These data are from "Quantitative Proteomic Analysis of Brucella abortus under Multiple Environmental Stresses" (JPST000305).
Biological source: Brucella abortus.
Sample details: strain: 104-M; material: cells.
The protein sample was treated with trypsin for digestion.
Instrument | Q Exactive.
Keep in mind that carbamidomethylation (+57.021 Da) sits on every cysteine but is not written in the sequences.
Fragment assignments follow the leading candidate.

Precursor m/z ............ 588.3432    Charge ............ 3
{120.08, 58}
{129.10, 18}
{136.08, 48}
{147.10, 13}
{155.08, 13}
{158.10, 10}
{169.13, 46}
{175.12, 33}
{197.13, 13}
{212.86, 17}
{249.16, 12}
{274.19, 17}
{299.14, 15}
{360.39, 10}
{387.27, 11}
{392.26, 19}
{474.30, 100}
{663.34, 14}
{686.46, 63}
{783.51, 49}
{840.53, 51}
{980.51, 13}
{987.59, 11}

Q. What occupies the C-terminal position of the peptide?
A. It is arginine (R).

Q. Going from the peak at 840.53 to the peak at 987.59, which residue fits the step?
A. A gap of 147.06 fits phenylalanine (F), residue mass 147.07.

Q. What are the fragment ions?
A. y1 +R at 175.12, y2 +V at 274.19, y3 +I at 387.27, y4 +S at 474.30, y6 +VL at 686.46, y7 +P at 783.51, y7²⁺ at 392.26, y8 +G at 840.53, y9 +F at 987.59, b5 at 663.34, b8 +IFG at 980.51, a2 at 249.16, int(GP) at 155.08, int(PV-CO) at 169.13, int(PV) at 197.13, immonium F at 120.08, immonium Y at 136.08

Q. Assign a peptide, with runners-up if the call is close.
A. {"IYKEEIFGPVLSIVR": 0.99}

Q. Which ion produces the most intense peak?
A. You are looking at y4 at m/z 474.30, which corresponds to the last 4 residues (SIVR), charge 1+.